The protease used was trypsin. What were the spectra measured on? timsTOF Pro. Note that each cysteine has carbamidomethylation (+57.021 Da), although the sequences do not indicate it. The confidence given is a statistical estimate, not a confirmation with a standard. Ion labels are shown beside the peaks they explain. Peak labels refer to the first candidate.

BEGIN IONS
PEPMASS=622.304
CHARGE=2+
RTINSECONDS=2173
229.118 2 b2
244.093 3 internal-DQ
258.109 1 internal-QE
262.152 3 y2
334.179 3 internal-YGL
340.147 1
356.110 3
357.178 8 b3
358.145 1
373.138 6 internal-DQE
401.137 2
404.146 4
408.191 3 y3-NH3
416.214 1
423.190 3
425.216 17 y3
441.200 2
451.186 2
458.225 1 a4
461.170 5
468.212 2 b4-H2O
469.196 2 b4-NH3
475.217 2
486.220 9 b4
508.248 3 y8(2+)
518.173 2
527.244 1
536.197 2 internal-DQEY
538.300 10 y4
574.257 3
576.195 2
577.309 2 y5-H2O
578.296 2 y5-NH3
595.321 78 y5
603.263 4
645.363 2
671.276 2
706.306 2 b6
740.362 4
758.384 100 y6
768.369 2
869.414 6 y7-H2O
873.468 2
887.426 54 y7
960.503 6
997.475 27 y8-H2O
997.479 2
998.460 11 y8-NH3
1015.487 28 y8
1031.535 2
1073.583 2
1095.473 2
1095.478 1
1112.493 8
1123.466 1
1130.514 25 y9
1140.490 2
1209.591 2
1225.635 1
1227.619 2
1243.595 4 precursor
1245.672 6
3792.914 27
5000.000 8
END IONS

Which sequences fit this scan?
LDQEYGLYSR
Estimated probability: 0.99

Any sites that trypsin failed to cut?
No.